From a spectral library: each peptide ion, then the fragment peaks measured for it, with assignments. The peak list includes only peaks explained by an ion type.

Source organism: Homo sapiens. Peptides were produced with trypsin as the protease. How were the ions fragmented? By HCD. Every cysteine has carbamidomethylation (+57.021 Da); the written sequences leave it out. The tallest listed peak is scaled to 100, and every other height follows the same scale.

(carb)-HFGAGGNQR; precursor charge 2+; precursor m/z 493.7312
mz[659.3224] = 100 <y7>
mz[806.3914] = 83 <y8>
mz[153.0774] = 39 <a1>
mz[531.2634] = 35 <y5>
mz[602.3007] = 33 <y6>
mz[181.0723] = 32 <b1>
mz[175.1193] = 28 <y1>
mz[303.1780] = 19 <y2>
mz[120.0809] = 12 <imm(F)>
mz[286.1516] = 9 <y2-NH3>
mz[158.0925] = 8 <y1-NH3>
mz[328.1411] = 8 <b2>
mz[642.2956] = 7 <y7-NH3>
mz[474.2419] = 7 <y4>
mz[789.3635] = 6 <y8-NH3>
mz[514.2365] = 5 <y5-NH3>
Probability: 99%

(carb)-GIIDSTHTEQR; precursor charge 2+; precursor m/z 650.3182
mz[973.4345] = 100 <y8>
mz[858.4075] = 69 <y7>
mz[214.1190] = 54 <b2>
mz[670.3275] = 42 <y5>
mz[303.1781] = 40 <y2>
mz[533.2684] = 37 <y4>
mz[1086.5190] = 32 <y9>
mz[175.1194] = 25 <y1>
mz[771.3762] = 22 <y6>
mz[186.1242] = 18 <a2>
mz[487.2208] = 16 <y8 2+>
mz[543.7629] = 14 <y9 2+>
mz[429.7069] = 14 <y7 2+>
mz[432.2212] = 13 <y3>
mz[335.6671] = 12 <y5 2+>
mz[955.4249] = 10 <y8-H2O>
mz[229.1186] = 10 <int ID>
mz[327.2029] = 10 <b3>
mz[956.4133] = 9 <y8-NH3>
mz[286.1517] = 6 <y2-NH3>
mz[239.1143] = 6 <int TH>
mz[201.1238] = 6 <int ID-CO>
mz[840.3970] = 6 <y7-H2O>
Probability: 99%

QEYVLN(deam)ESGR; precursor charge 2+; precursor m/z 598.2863
mz[676.3295] = 100 <y6>
mz[563.2448] = 72 <y5>
mz[136.0764] = 70 <imm(Y)>
mz[938.4625] = 59 <y8>
mz[589.2806] = 58 <prec-H2O 2+>
mz[448.2171] = 40 <y4>
mz[775.3986] = 36 <y7>
mz[263.1402] = 32 <int YV>
mz[240.0992] = 28 <b2-H2O>
mz[258.1104] = 23 <b2>
mz[230.1148] = 22 <a2>
mz[520.2436] = 20 <b4>
mz[319.1741] = 19 <y3>
mz[404.1462] = 19 <b3-NH3>
mz[235.1454] = 16 <int YV-CO>
mz[101.0718] = 16 <a1>
mz[421.1734] = 15 <b3>
mz[403.1637] = 13 <b3-H2O>
mz[241.0834] = 13 <b2-NH3>
mz[175.1199] = 12 <y1>
mz[502.2322] = 12 <b4-H2O>
mz[503.2147] = 8 <b4-NH3>
mz[1067.5054] = 8 <y9>
mz[102.0561] = 7 <imm(E)>
mz[730.3433] = 6 <b6-H2O>
Probability: 99%